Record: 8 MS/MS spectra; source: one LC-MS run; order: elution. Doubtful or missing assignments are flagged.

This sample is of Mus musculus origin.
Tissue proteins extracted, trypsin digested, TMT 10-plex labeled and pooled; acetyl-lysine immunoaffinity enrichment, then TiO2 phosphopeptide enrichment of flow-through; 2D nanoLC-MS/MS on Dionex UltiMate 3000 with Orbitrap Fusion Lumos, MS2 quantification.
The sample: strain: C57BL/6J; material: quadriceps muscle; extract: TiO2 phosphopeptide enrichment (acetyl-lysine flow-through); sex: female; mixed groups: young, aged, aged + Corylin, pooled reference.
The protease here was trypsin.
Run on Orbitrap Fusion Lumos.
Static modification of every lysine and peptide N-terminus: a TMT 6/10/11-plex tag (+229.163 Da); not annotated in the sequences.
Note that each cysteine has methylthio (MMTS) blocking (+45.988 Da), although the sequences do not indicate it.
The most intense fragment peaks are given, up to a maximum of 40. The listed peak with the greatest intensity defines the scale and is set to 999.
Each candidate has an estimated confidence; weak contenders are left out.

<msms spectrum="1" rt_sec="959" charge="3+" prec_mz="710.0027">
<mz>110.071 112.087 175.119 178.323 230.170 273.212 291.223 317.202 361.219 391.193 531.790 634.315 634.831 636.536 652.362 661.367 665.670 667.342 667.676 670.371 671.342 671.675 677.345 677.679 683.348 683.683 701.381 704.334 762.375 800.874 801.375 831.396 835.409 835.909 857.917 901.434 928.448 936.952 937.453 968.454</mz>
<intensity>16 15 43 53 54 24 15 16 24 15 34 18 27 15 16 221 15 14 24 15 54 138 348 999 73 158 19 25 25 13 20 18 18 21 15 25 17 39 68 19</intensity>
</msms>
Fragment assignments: 175.119 is y1+ +R, 361.219 is y3+ +VS, 634.315 is y6+ +GSE, 762.375 is y7+ +Q, 317.202 is b1+ +S, 531.790 is b9++, 831.396 is y8-H3PO4+, 968.454 is y9-H3PO4+, 800.874 is y16-H3PO4++, 634.831 is b11-H3PO4++, 835.409 is b15-H3PO4++, 677.345 is parent-H3PO4+++, 704.334 is parent-NH3+++, 110.071 is immonium H, 112.087 is immonium R-NH3, 230.170 is tag ion, 801.375 is y16-H3PO4++ isotope, 835.909 is b15-H3PO4++ isotope
Best candidate: SLGASSSSRHS(+79.97)QGSEVSR
Est. probability: 85%

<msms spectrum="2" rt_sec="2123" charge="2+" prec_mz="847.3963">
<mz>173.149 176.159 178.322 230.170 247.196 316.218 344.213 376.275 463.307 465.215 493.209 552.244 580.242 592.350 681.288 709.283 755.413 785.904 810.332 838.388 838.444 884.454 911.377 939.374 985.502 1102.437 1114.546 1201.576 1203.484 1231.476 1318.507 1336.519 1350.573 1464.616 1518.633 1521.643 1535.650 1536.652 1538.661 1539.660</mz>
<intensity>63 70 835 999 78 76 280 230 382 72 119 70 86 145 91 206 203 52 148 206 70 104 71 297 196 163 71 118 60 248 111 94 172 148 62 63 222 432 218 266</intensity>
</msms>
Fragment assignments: 376.275 is y1+ +K, 463.307 is y2+ +S, 592.350 is y3+ +E, 755.413 is y4+ +Y, 884.454 is y5+ +Q(+0.98), 985.502 is y6+ +T, 1114.546 is y7+ +E, 1201.576 is y8+ +S, 1350.573 is y9+ +C, 344.213 is b1+ +N, 493.209 is b2+ +C, 580.242 is b3+ +S, 709.283 is b4+ +E, 810.332 is b5+ +T, 939.374 is b6+ +Q(+0.98), 1102.437 is b7+ +Y, 1231.476 is b8+ +E, 1318.507 is b9+ +S, 316.218 is a1+, 465.215 is a2+, 552.244 is a3+, 681.288 is a4+, 911.377 is a6+, 1203.484 is a8+, 838.388 is parent-H2O++, 230.170 is tag ion
Best candidate: NCSETQ(+0.98)YESK
Est. probability: 99%

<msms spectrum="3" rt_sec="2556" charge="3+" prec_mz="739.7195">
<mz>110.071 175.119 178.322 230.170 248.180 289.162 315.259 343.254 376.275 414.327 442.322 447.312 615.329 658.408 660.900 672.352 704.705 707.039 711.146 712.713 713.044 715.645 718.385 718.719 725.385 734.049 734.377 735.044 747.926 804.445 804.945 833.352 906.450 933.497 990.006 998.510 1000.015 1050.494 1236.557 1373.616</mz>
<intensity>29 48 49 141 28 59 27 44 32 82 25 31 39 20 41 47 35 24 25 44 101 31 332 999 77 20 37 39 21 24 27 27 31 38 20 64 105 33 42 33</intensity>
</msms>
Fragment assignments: 175.119 is y1+ +R, 289.162 is y2+ +N, 1050.494 is y8+, 1236.557 is y10+ +GE, 1373.616 is y11+ +H, 343.254 is b1+ +L, 442.322 is b2+ +V, 833.352 is y6-NH3+, 315.259 is a1+, 414.327 is a2+, 718.385 is parent-CH4SO+++, 734.049 is parent-NH3+++, 110.071 is immonium H, 230.170 is tag ion, 734.377 is parent-NH3+++ isotope
Best candidate: LVM(+15.99)VRHGESLW(+3.99)NQENR
Est. probability: 35%

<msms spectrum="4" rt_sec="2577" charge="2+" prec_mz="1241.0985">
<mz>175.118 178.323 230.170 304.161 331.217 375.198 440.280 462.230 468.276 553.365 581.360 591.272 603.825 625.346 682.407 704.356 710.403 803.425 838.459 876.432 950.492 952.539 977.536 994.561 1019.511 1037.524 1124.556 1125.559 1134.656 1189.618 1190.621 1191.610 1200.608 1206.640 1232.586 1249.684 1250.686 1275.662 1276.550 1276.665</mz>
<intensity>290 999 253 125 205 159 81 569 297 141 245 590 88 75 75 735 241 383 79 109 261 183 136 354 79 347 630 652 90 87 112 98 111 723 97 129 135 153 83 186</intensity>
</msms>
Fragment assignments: 175.118 is y1+ +R, 304.161 is y2+ +E, 375.198 is y3+ +A, 462.230 is y4+ +S, 591.272 is y5+ +E, 704.356 is y6+ +I, 803.425 is y7+ +V, 950.492 is y8+ +F, 1037.524 is y9+ +S, 1124.556 is y10+ +S, 331.217 is b1+ +T, 468.276 is b2+ +H, 581.360 is b3+ +I, 710.403 is b4+ +E, 838.459 is b5+ +Q, 994.561 is b6+ +R, 1206.640 is b8+ +PD, 1019.511 is y9-H2O+, 977.536 is b6-NH3+, 1189.618 is b8-NH3+, 440.280 is a2+, 553.365 is a3+, 682.407 is a4+, 230.170 is tag ion, 1125.559 is y10+ isotope, 1190.621 is b8-NH3+ isotope
Best candidate: THIEQRPDCSSFVIESAER isolated at M+2
Est. probability: 99%

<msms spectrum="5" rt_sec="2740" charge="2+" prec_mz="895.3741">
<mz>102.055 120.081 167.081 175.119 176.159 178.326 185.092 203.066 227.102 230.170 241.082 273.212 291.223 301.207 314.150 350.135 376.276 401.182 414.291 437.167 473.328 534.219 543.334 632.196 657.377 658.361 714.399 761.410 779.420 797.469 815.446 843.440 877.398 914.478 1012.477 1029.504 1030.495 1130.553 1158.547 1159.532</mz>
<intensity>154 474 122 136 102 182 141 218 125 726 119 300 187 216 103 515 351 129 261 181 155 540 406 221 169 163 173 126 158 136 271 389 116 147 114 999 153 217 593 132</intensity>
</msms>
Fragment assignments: 632.196 is y5+, 301.207 is b1+ +A, 414.291 is b2+ +L, 543.334 is b3+ +E, 657.377 is b4+ +N, 714.399 is b5+ +G, 843.440 is b6+ +E, 914.478 is b7+ +A, 1029.504 is b8+ +D, 1158.547 is b9+ +E, 203.066 is y2-H3PO4+, 350.135 is y3-H3PO4+, 437.167 is y4-H3PO4+, 534.219 is y5-H3PO4+, 1012.477 is b8-NH3+, 273.212 is a1+, 815.446 is a6+, 1130.553 is a9+, 167.081 is int. PS-H2O, 185.092 is int. PS, 227.102 is int. EP, 102.055 is immonium E, 120.081 is immonium F, 230.170 is tag ion
Best candidate: ALENGEADEPSFS(+79.97)D
Est. probability: 90%
Competing matches: ALENGEADEPS(+79.97)FSD - 10%

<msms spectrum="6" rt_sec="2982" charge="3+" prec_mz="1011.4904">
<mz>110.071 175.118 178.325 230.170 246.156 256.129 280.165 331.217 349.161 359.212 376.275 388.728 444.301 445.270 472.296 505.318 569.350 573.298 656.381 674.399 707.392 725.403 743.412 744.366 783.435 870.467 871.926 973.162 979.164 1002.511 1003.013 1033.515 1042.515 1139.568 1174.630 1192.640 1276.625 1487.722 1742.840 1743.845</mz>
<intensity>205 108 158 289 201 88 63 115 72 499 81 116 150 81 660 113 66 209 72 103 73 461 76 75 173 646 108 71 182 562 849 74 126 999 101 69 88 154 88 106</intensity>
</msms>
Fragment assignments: 175.118 is y1+ +R, 246.156 is y2+ +A, 573.298 is y5+ +PTE, 783.435 is y7+ +PL, 870.467 is y8+ +S, 1042.515 is y10+ +GD, 1139.568 is y11+ +P, 1276.625 is y12+ +H, 1487.722 is y14+ +PN, 744.366 is y14++, 1742.840 is y17+ +PAS, 871.926 is y17++, 359.212 is b1+ +Q(+0.98), 472.296 is b2+ +I, 569.350 is b3+ +P, 1033.515 is b7+, 725.403 is b5-H3PO4+, 331.217 is a1+, 444.301 is a2+, 256.129 is int. PAS, 349.161 is int. PNH, 110.071 is immonium H, 230.170 is tag ion, 1743.845 is y17+ isotope
Best candidate: Q(+0.98)IPS(+79.97)SPLQQPASPNHPGDSPLPTEAR isolated at M+1
Est. probability: 90%

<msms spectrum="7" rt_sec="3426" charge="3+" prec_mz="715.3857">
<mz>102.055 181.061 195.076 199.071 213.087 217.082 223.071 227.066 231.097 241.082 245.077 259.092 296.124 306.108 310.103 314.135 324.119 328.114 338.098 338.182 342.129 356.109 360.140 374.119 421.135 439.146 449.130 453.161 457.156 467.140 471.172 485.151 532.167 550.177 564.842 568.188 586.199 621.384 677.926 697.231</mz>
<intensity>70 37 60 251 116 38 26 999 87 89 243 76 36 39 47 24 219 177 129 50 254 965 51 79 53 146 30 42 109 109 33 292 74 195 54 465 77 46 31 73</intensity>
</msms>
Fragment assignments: 338.182 is y2+ +YR, 564.842 is b6++, 621.384 is b7++ +I, 677.926 is b8++ +L, 102.055 is immonium E
Best candidate: VKNAQEILCDSVYR isolated at M+2
Est. probability: 60%

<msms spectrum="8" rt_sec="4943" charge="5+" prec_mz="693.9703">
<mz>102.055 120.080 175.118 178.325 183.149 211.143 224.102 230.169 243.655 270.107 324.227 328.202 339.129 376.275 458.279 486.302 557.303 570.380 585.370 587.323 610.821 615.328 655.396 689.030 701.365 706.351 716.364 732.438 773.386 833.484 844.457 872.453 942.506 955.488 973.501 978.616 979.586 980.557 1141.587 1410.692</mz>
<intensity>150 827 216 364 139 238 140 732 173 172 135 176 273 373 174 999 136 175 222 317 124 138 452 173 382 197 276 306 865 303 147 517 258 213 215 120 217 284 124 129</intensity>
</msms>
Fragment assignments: 175.118 is y1+ +R, 486.302 is y4+ +PTL, 243.655 is y4++, 585.370 is y5+ +V, 732.438 is y6+ +F, 833.484 is y7+ +T, 980.557 is y8+ +F, 979.586 is y15++, 458.279 is b2+ +N(+0.98)L, 587.323 is b3+ +E, 716.364 is b4+ +E, 773.386 is b5+ +G, 872.453 is b6+ +V, 955.488 is b7-H3PO4+, 1141.587 is b9-H3PO4+, 1410.692 is b12-H3PO4+, 844.457 is a6+, 183.149 is int. PL-CO, 211.143 is int. PL, 270.107 is int. PGD, 324.227 is int. PLI, 655.396 is int. PEAK, 102.055 is immonium E, 120.080 is immonium F, 230.169 is tag ion
Best candidate: N(+0.98)LEEGVT(+79.97)VSPGDPEAKPLIFTFVPTLR
Est. probability: 90%